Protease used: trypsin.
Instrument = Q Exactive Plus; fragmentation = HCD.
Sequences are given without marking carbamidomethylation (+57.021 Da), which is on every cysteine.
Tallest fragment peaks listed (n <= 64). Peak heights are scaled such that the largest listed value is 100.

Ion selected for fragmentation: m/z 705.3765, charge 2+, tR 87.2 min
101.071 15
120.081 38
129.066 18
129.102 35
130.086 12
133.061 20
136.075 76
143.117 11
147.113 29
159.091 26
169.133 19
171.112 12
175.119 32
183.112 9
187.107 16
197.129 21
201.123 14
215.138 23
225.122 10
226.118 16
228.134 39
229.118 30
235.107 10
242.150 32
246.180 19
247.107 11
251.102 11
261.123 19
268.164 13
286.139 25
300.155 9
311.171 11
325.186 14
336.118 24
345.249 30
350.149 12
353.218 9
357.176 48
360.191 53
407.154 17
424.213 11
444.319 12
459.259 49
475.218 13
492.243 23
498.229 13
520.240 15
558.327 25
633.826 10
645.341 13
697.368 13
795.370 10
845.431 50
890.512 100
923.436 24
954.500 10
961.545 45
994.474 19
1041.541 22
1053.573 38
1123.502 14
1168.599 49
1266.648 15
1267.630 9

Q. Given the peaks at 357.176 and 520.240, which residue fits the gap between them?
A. A residue mass of 163.063, that of tyrosine (Y), matches the observed gap of 163.064.

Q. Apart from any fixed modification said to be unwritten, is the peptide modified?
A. Negative.

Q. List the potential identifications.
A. AGLDYWPYVVVK
Reliability: 99%
Also possible: n/a

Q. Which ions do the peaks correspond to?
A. y1 +K at 147.113 | y2 +V at 246.180 | y3 +V at 345.249 | y4 +V at 444.319 | y7 +WPY at 890.512 | y8 +Y at 1053.573 | y9 +D at 1168.599 | b2 +AG at 129.066 | b3 +L at 242.150 | b4 +D at 357.176 | b5 +Y at 520.240 | y1-H2O at 129.102 | y1-NH3 at 130.086 | a2 at 101.071 | a5 at 492.243 | internal-GLD at 286.139 | internal-PYV at 360.191 | internal-PYVV at 459.259 | internal-PYVVV at 558.327 | Imm-Y at 136.075 | Imm-W at 159.091

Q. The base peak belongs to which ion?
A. At m/z 890.512 the ion is y7, which denotes the last 7 residues (WPYVVVK), charge 1+.

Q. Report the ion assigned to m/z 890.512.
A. For m/z 890.512, the assignment is y7: the last 7 residues (WPYVVVK), charge 1+.